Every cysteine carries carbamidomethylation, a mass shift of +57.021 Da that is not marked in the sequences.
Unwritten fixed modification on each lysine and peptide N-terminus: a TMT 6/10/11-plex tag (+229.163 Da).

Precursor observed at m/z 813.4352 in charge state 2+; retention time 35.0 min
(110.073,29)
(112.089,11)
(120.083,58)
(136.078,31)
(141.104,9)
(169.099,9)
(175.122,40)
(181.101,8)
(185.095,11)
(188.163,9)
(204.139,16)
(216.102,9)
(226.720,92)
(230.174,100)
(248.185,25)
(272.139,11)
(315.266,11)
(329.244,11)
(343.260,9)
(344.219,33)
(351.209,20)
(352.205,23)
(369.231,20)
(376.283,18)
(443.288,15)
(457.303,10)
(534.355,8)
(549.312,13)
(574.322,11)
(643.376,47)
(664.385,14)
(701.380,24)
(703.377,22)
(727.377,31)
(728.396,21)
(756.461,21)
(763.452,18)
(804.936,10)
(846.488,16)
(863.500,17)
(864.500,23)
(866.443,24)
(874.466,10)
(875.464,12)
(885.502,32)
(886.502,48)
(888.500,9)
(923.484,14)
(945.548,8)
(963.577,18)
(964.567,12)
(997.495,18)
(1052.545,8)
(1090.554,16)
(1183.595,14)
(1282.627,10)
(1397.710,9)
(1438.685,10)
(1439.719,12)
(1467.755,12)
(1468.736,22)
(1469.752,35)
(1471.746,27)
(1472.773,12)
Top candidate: NVMEYMLQVNR
Estimated confidence: very high
Molecular formula: C67[13C]4H117N18[15N]O20S2
Theoretical neutral mass: 1624.8268 Da
Bond coverage: 7 of 10
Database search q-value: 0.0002
Measured neutral mass: 1624.856 Da
Order not shown by the fragments: L7-N10
Annotation: 112.09 imm. R-NH3, 136.08 imm. Y, 175.12 y1, 230.17 whole tag, 272.14 y2-NH3, 344.22 b1, 443.29 b2, 574.32 b3, 703.38 b4, 804.94 parent-NH3^2+, 866.44 b5, 923.48 y7, 997.50 b6, 1052.55 y8, 1183.60 y9, 1282.63 y10
Probable co-eluting peptide: GAVGELEIGGSFSQFPSSSPPR (3+), giving 369.23 y3, 457.30 b3, 643.38 b5, 727.38 y7, 756.46 b6, 874.47 y8, 885.50 b7

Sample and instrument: Sampled organism(s): Arabidopsis thaliana. Sample details: material: whole seedlings. Enzyme: trypsin. The spectra come from Q Exactive, and fragmentation was by HCD.